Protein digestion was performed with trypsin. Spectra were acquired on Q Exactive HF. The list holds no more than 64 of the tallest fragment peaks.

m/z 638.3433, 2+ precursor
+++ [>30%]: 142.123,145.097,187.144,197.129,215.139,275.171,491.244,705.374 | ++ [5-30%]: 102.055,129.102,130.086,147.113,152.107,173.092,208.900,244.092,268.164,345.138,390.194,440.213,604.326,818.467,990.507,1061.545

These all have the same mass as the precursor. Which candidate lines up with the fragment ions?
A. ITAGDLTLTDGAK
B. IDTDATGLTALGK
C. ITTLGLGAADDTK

A fits best. The b and y ions that match come to 10 for A, 1 for B and 3 for C.

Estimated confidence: very strong, 99%
Ions assigned: 147.113 -> y1, 275.171 -> y3, 390.194 -> y4, 491.244 -> y5, 604.326 -> y6, 705.374 -> y7, 818.467 -> y8, 990.507 -> y10, 1061.545 -> y11, 215.139 -> b2, 129.102 -> y1-H2O, 130.086 -> y1-NH3, 197.129 -> b2-H2O, 268.164 -> b3-H2O, 440.213 -> b5-H2O, 187.144 -> a2, 145.097 -> TA-CO internal, 173.092 -> TA internal, 244.092 -> AGD internal, 345.138 -> TAGD internal